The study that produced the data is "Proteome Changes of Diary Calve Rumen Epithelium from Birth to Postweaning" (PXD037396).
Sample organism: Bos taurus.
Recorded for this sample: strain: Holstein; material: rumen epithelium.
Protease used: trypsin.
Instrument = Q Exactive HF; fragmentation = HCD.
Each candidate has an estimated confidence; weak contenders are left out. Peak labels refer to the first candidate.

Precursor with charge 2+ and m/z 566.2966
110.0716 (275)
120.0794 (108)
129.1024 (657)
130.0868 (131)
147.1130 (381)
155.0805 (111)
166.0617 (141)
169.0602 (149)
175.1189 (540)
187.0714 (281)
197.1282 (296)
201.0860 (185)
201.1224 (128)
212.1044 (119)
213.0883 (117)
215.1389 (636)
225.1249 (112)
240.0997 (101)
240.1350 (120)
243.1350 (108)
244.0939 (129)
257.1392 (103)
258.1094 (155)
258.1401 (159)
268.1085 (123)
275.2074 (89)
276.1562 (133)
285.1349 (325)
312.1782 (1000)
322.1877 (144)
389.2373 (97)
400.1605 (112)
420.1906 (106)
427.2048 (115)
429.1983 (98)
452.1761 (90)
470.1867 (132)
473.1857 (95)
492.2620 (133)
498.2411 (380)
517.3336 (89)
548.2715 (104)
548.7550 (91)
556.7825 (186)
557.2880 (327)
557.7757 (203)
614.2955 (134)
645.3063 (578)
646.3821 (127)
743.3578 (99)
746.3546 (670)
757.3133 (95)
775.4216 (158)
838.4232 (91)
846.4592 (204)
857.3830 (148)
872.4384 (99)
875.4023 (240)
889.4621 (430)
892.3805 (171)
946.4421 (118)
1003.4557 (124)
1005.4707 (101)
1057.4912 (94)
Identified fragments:
  129.1024 y1-18
  215.1389 a2
  889.4621 y7
  147.1130 y1
  557.2880 p-18^2
  775.4216 y6
  276.1562 y2
  130.0868 y1-17
  646.3821 y5
  225.1249 b2-18
  243.1350 b2
  743.3578 b6
  872.4384 y7-17
  389.2373 y3
  838.4232 b7-18
  517.3336 y4
Peptide matches:
1. ELNEEKLEK: 0.99
Chemical formula: C48H82N12O19
Error: -2.9 ppm
Share of listed intensity explained: 28%
Bonds covered: 7 of 8
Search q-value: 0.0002
Order taken from the database: E1-L2